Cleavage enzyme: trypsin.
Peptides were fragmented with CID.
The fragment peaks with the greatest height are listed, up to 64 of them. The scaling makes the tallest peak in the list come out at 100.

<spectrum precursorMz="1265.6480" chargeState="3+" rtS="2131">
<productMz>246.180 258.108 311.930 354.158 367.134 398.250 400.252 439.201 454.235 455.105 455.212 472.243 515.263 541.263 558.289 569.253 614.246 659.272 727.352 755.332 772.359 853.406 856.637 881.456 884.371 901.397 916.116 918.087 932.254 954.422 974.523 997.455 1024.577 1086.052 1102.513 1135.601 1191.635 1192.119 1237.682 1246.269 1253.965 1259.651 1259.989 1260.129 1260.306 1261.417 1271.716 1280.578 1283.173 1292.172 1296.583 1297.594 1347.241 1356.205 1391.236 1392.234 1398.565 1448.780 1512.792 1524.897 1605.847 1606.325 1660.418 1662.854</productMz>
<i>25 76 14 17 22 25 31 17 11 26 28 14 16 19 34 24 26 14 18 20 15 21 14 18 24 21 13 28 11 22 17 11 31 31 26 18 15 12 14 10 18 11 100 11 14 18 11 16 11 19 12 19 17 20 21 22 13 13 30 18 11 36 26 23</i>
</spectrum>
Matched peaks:
246.180 y2
881.456 y16^2
1191.635 y22^2
1391.236 y26^2
258.108 b2
472.243 b4
772.359 b6
901.397 b7
1283.173 y24-NH3^2
454.235 b4-H2O
455.212 b4-NH3
569.253 b5-NH3
755.332 b6-NH3
884.371 b7-NH3
997.455 b8-NH3
1297.594 b11-NH3
1259.651 parent-H2O^3
1259.989 parent-NH3^3
515.263 internal LTNW
Proposed peptides: {"QELTNWEIAQTVLVALHSSSPTQEVMEEATLIVK": "60%"}
Precursor neutral mass: 3793.922 Da